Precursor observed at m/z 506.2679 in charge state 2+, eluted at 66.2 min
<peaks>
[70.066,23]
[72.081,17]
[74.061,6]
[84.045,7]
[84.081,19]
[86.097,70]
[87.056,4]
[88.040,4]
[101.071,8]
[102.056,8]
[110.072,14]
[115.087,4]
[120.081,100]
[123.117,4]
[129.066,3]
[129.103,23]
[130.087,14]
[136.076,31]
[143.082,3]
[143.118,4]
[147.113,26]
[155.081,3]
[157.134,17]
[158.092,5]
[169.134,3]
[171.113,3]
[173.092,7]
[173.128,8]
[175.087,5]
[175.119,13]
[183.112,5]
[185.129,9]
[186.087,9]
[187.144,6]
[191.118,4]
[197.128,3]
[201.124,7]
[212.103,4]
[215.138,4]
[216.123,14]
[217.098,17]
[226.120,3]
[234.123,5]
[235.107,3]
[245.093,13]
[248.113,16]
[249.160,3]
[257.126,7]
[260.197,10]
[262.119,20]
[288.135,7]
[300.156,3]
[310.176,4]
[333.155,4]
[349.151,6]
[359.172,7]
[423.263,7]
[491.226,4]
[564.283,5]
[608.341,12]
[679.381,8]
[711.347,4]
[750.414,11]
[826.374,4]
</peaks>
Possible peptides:
  FNAAGQYLK (0.99)
Modifications: none; Formula: C47H70N12O13; Theoretical neutral mass: 1010.5185 Da; Intensity explained: 61%; Bonds covered: 6 of 8; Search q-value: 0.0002; Protein's organism: Caenorhabditis elegans
Peaks accounted for:
y1 +K: 147.113
y2 +L: 260.197
y3 +Y: 423.263
y5 +GQ: 608.341
y6 +A: 679.381
y7 +A: 750.414
b2 +FN: 262.119
b3 +A: 333.155
y1-18: 129.103
y1-17: 130.087
b2-17: 245.093
a2: 234.123
internal-AA-28: 115.087
internal-AG: 129.066
internal-AA: 143.082
internal-NA-28: 158.092
internal-NA: 186.087
internal-NAA: 257.126
internal-GQY: 349.151
Imm-Q-17: 84.045
Imm-K-17: 84.081
Imm-L/I: 86.097
Imm-N: 87.056
Imm-Q: 101.071
Imm-F: 120.081
Imm-Y: 136.076

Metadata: Organisms in this study: Caenorhabditis elegans and Homo sapiens. The digest was prepared with trypsin. Spectra were recorded on Q Exactive HF using HCD fragmentation.